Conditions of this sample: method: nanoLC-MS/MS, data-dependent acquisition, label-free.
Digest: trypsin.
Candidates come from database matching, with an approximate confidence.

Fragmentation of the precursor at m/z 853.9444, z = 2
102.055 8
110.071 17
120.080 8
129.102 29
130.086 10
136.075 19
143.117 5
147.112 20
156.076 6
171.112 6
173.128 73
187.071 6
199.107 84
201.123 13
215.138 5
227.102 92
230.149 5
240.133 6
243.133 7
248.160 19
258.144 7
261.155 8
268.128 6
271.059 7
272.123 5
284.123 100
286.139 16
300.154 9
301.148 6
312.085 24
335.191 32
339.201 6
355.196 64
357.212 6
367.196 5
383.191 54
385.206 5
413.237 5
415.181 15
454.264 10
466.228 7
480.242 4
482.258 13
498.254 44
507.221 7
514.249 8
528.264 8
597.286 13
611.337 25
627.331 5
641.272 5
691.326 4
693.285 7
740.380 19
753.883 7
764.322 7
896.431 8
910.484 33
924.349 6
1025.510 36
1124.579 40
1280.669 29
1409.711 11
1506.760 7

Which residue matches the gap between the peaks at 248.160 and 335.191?
Gap of 87.031 observed, consistent with residue mass 87.032 for serine (S).

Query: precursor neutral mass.
First m/z − 1.00728, then × 2: 1705.874 Da.

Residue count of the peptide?
It has 16 residues.

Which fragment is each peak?
147.112 y1; 248.160 y2; 335.191 y3; 498.254 y4; 611.337 y5; 740.380 y6; 910.484 y8; 1025.510 y9; 1124.579 y10; 1280.669 y12; 1409.711 y13; 1506.760 y14; 753.883 y14++; 201.123 b2; 129.102 y1-H2O; 130.086 y1-NH3; 230.149 y2-H2O; 480.242 y4-H2O; 466.228 b5-H2O; 173.128 a2; 268.128 internal EGV-H2O; 272.123 internal VDG; 284.123 internal PEG; 286.139 internal EGV; 300.154 internal GIE; 383.191 internal PEGV; 385.206 internal EGVV; 413.237 internal GIEI; 415.181 internal DGIE; 482.258 internal PEGVV; 597.286 internal PEGVVD; 102.055 imm(E); 136.075 imm(Y)

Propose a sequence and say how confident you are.
SLPEGVVDGIEIYSTK
Probability correct: 0.99

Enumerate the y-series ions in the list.
y1, y2, y3, y4, y5, y6, y8, y9, y10, y12, y13 and y14.

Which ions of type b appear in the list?
b2.

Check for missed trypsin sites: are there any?
No, none.

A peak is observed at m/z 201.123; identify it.
m/z 201.123 is labelled b2, which refers to the first 2 residues (SL), charge 1+.